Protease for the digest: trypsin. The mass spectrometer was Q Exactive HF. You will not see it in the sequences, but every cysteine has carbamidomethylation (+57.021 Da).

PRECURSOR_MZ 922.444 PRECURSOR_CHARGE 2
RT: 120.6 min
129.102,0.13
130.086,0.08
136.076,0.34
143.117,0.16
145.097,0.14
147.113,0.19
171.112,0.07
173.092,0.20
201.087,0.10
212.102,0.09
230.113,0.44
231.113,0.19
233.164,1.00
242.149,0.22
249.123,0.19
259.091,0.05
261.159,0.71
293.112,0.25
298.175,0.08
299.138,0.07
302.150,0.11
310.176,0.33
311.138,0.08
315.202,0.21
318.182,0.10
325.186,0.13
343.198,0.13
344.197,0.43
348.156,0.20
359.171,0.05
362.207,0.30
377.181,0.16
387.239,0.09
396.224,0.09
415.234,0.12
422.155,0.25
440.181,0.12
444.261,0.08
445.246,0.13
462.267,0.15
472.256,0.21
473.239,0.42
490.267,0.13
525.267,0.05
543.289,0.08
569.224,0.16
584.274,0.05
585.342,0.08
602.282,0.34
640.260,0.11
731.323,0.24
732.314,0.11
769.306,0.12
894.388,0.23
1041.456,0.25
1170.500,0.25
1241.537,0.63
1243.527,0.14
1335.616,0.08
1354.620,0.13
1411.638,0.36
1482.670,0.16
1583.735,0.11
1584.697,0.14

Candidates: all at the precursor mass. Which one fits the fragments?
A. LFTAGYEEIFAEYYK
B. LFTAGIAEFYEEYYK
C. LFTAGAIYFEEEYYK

The answer is B. How many b and y ions match? 11 for A, 16 for B and 13 for C.

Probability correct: 99%
Assigned peaks:
- y1-H2O, 129.102
- y1-NH3, 130.086
- Imm-Y, 136.076
- int. GI-CO, 143.117
- int. TA-CO, 145.097
- y1, 147.113
- int. GI, 171.112
- int. TA, 173.092
- int. AE, 201.087
- int. TAG-H2O, 212.102
- int. TAG, 230.113
- int. FT-H2O, 231.113
- a2, 233.164
- int. AGI, 242.149
- int. FT, 249.123
- int. EE, 259.091
- b2, 261.159
- int. YE, 293.112
- y2, 310.176
- int. FY, 311.138
- int. TAGI, 343.198
- b3-H2O, 344.197
- int. AEF, 348.156
- b3, 362.207
- int. FTAG, 377.181
- b4-H2O, 415.234
- int. YEE, 422.155
- int. EFY, 440.181
- b5-H2O, 472.256
- y3, 473.239
- b5, 490.267
- int. EFYE, 569.224
- y4-H2O, 584.274
- b6-H2O, 585.342
- y4, 602.282
- y5, 731.323
- y6, 894.388
- y7, 1041.456
- y8, 1170.500
- y9, 1241.537
- y10, 1354.620
- y11, 1411.638
- y12, 1482.670
- y13, 1583.735